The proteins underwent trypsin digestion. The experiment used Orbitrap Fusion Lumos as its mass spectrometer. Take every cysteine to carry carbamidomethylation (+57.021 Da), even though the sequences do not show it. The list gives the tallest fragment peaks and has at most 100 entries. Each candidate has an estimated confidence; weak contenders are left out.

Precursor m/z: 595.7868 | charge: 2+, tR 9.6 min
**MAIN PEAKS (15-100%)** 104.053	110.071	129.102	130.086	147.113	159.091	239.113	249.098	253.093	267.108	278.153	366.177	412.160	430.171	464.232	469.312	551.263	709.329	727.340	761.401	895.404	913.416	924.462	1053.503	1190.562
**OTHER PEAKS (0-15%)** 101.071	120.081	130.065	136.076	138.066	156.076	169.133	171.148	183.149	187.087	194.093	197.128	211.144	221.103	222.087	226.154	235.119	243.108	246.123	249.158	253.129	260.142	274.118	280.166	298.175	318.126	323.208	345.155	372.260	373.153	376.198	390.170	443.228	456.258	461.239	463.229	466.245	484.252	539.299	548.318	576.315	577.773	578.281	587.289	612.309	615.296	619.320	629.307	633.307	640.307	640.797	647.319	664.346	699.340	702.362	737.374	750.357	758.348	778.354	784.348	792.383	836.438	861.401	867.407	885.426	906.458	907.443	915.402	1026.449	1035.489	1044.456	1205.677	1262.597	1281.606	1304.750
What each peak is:
| m/z | ion |
|---|---|
| 147.113 | y1 +K |
| 278.153 | y2 +M |
| 464.232 | y3 +W |
| 551.263 | y4 +S |
| 664.346 | y5 +L |
| 761.401 | y6 +P |
| 924.462 | y7 +Y |
| 1053.503 | y8 +E |
| 267.108 | b2 +HE |
| 430.171 | b3 +Y |
| 640.307 | b5 +PL |
| 727.340 | b6 +S |
| 913.416 | b7 +W |
| 1044.456 | b8 +M |
| 129.102 | y1-18 |
| 130.086 | y1-17 |
| 260.142 | y2-18 |
| 647.319 | y5-17 |
| 906.458 | y7-18 |
| 907.443 | y7-17 |
| 1035.489 | y8-18 |
| 249.098 | b2-18 |
| 412.160 | b3-18 |
| 709.329 | b6-18 |
| 895.404 | b7-18 |
| 1026.449 | b8-18 |
| 239.113 | a2 |
| 612.309 | a5 |
| 699.340 | a6 |
| 885.426 | a7 |
| 1190.562 | prec |
| 183.149 | int PL-28 |
| 211.144 | int PL |
| 246.123 | int SW-28 |
| 274.118 | int SW |
| 280.166 | int PLS-18 |
| 298.175 | int PLS |
| 318.126 | int WM |
| 461.239 | int YPLS |
| 484.252 | int PLSW |
| 615.296 | int PLSWM |
| 104.053 | immonium M |
| 110.071 | immonium H |
| 136.076 | immonium Y |
| 159.091 | immonium W |
Rank 1: HEYPLSWMK [99%]
Modifications: none; Chemical formula: C56H79N13O14S; Precursor mass error: +0.0 ppm; Matched intensity: 76%; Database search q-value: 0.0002; Precursor neutral mass: 1189.559 Da; Order not shown by the fragments: none
Apparently also in the isolation window: DHIPITDSPVVVQQHMLPPKK (4+), giving b2 253.093, b3 366.177, y3 372.260, b4 463.229, y4 469.312, b5 576.315, b7 792.383, y10 1205.677, y11 1304.750